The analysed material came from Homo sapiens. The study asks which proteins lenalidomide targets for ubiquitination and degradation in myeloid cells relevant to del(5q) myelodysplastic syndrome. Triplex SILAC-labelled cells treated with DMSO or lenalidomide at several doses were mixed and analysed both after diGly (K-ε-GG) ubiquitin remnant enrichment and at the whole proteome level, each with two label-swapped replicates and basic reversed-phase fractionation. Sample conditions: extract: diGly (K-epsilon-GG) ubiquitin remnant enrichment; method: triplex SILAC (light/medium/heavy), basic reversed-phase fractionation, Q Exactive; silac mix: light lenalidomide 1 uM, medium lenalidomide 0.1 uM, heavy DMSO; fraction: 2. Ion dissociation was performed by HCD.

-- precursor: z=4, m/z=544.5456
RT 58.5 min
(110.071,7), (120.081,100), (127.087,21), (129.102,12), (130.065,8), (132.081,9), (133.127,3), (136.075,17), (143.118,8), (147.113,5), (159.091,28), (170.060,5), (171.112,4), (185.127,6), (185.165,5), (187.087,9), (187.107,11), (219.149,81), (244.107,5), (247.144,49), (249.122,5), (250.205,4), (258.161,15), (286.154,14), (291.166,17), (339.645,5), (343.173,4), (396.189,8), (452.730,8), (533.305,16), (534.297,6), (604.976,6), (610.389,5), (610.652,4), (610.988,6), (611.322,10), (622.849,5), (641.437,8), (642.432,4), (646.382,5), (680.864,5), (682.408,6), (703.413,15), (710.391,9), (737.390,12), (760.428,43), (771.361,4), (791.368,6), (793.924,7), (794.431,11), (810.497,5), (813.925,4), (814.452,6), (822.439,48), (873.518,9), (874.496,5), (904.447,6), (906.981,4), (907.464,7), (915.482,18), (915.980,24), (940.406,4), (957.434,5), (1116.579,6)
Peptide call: VFVWGLNDKDQ(deam)LGGLKGSKI
Certainty: 35%
Not ruled out: VFVWGLN(deam)DKDQLGGLKGSKI - 25%
These differ only in where the modification sits.
Matched peaks, assuming the first: F immonium (120.08), int. GL-CO (143.12), W immonium (159.09), int. GL (171.11), a(2) (219.15), int. WG (244.11), b(2) (247.14), y(5)-NH3^2 (258.16), int. VW (286.15), int. VWG (343.17), y(17)^3 (610.65), y(17)^3 iso1 (610.99), y(17)^3 iso2 (611.32), y(12)^2 (622.85), y(14)^2 (737.39), y(15)^2 (793.92), y(15)^2 iso1 (794.43), b(15)-NH3^2 (813.93), b(15)^2 (822.44), y(17)-NH3^2 (906.98), y(17)^2 (915.48), y(17)^2 iso1 (915.98)